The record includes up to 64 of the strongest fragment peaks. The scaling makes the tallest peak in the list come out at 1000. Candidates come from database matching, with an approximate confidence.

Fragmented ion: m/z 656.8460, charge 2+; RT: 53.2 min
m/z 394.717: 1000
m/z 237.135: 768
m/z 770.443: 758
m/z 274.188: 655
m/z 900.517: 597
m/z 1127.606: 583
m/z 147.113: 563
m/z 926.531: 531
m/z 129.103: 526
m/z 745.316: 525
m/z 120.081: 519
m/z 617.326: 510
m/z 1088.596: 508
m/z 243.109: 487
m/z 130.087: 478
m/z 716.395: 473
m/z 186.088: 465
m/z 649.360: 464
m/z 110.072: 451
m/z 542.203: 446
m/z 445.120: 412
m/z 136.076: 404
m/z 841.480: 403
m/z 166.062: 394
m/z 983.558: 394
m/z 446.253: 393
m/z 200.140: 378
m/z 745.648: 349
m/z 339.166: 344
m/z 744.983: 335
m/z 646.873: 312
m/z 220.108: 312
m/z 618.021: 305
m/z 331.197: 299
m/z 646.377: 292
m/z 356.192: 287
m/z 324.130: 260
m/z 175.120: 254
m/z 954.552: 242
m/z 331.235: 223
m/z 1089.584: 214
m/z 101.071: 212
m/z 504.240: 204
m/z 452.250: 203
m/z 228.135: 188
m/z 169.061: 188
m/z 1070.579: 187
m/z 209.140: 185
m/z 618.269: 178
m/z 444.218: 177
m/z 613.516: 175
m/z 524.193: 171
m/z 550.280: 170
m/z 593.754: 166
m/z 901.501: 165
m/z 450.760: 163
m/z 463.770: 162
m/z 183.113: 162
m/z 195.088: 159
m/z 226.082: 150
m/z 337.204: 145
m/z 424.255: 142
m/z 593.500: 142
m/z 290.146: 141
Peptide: GQGSGPIVLDDVR
ID confidence: secure
Modified residues: none
Elemental formula: C55H93N17O20
Matched intensity: 25%
Bond coverage: 9 of 12
Source protein: Scavenger receptor cysteine-rich domain-containing protein DMBT1 (DMBT1, Q9UGM3)
Observed mass: 1311.677 Da
Specificity: one end was not made by the enzyme
Fragment assignments:
m/z 175.120: y1
m/z 274.188: y2
m/z 504.240: y4
m/z 617.326: y5
m/z 716.395: y6
m/z 926.531: y8
m/z 463.770: y8^2+
m/z 983.558: y9
m/z 1070.579: y10
m/z 1127.606: y11
m/z 186.088: b2
m/z 243.109: b3
m/z 169.061: b2-17
m/z 226.082: b3-17
m/z 101.071: Imm-Q

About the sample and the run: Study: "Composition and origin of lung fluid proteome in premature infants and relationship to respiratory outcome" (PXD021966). Sampled organism(s): Homo sapiens. Global proteomics of tracheal aspirate and plasma from intubated extremely premature infants with lung injury, to find the composition and origin of lung fluid proteins and candidate biomarkers of later respiratory outcome. This deposit contains tracheal aspirate and plasma runs from different infants. The sample: material: tracheal aspirate; clinical group: intubated premature infant with lung injury. Digestion enzyme: trypsin. Fragmentation: HCD; instrument: Q Exactive.